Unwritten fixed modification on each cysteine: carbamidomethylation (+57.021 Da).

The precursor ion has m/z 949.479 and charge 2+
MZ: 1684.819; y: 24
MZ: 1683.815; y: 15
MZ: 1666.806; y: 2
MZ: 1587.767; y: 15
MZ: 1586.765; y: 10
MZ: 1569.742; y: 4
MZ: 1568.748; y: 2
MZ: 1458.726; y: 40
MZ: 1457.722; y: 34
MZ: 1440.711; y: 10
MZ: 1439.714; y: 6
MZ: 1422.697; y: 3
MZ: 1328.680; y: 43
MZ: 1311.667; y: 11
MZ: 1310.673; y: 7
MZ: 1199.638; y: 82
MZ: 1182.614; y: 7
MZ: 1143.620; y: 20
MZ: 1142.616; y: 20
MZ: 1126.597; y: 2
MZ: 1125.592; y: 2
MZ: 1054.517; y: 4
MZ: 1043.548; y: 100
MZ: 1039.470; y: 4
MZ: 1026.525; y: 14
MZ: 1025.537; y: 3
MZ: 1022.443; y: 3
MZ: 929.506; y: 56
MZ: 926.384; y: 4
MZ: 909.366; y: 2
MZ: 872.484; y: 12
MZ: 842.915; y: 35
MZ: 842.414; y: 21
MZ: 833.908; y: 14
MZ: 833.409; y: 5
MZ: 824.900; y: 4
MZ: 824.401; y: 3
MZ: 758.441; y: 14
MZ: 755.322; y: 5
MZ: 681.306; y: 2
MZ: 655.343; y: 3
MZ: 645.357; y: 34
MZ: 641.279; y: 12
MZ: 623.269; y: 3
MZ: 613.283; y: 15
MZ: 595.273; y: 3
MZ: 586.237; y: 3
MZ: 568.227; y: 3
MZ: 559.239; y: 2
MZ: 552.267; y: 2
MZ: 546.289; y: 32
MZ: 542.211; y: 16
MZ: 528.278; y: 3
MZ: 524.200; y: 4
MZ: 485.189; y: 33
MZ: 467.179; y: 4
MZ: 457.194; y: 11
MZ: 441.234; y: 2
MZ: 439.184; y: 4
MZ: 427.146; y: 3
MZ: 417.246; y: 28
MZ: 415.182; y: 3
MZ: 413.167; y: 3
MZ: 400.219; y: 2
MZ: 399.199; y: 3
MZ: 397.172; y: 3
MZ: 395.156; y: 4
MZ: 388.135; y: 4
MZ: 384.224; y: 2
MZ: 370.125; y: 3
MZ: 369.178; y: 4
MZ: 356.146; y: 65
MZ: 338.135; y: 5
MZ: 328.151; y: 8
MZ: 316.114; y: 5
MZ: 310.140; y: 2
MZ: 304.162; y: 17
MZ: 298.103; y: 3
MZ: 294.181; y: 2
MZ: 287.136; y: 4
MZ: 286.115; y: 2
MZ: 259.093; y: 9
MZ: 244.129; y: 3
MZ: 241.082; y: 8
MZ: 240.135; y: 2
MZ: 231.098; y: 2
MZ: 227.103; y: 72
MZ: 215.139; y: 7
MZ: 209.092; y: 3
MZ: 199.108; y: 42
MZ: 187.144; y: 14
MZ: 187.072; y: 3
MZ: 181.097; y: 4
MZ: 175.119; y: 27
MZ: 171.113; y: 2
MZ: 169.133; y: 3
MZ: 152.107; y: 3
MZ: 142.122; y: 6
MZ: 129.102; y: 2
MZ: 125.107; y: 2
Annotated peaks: y1 at 175.12, y2 at 304.16, y3 at 417.25, y4 at 546.29, y5 at 645.36, y6 at 758.44, y7 at 872.48, y8 at 929.51, y9 at 1043.55, y10 at 1142.62, y11 at 1199.64, y12 at 1328.68, y13 at 1457.72, y14 at 1586.77, y15 at 1683.82, y15^2 at 842.41, b2 at 215.14, b4 at 441.23, y2-NH3 at 287.14, y3-NH3 at 400.22, y4-H2O at 528.28, y9-H2O at 1025.54, y9-NH3 at 1026.53, y10-NH3 at 1125.59, y11-NH3 at 1182.61, y12-H2O at 1310.67, y13-H2O at 1439.71, y14-H2O at 1568.75, y14-NH3 at 1569.74, y15-NH3 at 1666.81, y15-H2O^2 at 833.41, y15-NH3^2 at 833.91, b3-H2O at 294.18, b5-H2O at 552.27, b6-H2O at 681.31, a2 at 187.14, TP-CO internal at 171.11, TP-H2O internal at 181.10, EG internal at 187.07, TP internal at 199.11, PE-H2O internal at 209.09, PE internal at 227.10, EE-CO internal at 231.10, EE-H2O internal at 241.08, EE internal at 259.09, NGN internal at 286.12, EEG-H2O internal at 298.10, TPE-H2O internal at 310.14, EEG internal at 316.11, TPE internal at 328.15, PEE-H2O internal at 338.14, PEE internal at 356.15, EEE-H2O internal at 370.13, GNIV internal at 384.22, EEE internal at 388.14, NGNI internal at 399.20, EEGV internal at 415.18, TPEE internal at 457.19, PEEE internal at 485.19, PEEEG internal at 542.21, PEEEGV internal at 641.28, y15^2 13C at 842.92, y10-NH3 13C at 1126.60, y10 13C at 1143.62, y13-H2O 13C at 1440.71, y13 13C at 1458.73, y14 13C at 1587.77, y15 13C at 1684.82
Call: LTPEEEGVNGNIVEIER (prob. 99%)
Mods: none
Elemental formula: C80H132N22O31
Monoisotopic mass: 1896.9429 Da
Share of listed intensity explained: 90%
Bond coverage: 15 of 16
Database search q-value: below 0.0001
Observed mass: 1896.943 Da
Stretches of unproven order: L1-T2

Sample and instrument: Organism of origin: Prevotella intermedia ATCC 25611 = DSM 20706. Protease for the digest: trypsin. Mass spectrometer: Orbitrap Fusion Lumos.